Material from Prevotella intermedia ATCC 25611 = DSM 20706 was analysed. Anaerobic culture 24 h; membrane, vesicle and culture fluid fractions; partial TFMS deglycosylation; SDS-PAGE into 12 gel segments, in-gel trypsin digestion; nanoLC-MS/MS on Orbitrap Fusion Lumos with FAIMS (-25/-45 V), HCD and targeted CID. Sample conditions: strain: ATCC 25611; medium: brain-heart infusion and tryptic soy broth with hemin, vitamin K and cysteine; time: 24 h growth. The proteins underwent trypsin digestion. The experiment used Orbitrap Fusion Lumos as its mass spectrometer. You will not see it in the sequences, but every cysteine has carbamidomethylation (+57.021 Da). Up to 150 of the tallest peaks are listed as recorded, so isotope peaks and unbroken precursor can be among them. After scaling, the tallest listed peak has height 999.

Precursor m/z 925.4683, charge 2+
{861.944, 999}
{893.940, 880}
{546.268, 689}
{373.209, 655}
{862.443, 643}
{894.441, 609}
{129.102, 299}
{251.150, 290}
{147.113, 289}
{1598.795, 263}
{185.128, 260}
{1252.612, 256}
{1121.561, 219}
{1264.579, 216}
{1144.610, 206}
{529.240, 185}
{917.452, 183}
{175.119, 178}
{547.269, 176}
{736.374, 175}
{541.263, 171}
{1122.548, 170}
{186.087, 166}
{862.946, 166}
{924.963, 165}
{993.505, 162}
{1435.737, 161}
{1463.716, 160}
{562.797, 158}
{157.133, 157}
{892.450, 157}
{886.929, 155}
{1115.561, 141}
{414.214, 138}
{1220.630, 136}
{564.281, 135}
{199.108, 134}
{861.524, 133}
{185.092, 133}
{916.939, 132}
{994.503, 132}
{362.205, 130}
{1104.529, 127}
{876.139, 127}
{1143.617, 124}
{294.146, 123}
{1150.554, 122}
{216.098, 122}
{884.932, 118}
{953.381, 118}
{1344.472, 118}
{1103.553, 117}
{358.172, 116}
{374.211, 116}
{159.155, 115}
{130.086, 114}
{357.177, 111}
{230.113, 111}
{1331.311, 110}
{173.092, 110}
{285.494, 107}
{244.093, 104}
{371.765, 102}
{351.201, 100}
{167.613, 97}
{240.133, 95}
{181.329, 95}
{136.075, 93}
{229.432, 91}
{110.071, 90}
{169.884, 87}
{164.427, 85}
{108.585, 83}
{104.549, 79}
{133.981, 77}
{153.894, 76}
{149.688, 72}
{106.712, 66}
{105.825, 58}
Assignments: y(1)-H2O at 129.10 | y(1)-NH3 at 130.09 | y(1) at 147.11 | a(2) at 157.13 | b(2) at 185.13 | int EVQ at 357.18 | y(3) at 362.21 | y(4)-H2O at 546.27 | y(4)-H2O isotope at 547.27 | y(4) at 564.28 | y(7) at 892.45 | y(8) at 993.51 | y(8) isotope at 994.50 | y(9)-H2O at 1103.55 | y(9)-NH3 at 1104.53 | y(9) at 1121.56 | y(10) at 1220.63 | y(12) at 1463.72
Putative peptide: LATTNEVQTTNLW[Oxidation]TNK, 0.90
Mods: oxidation on W13 | Matched intensity: 24% | Bonds covered: 9 of 15 | Measured neutral mass: 1848.922 Da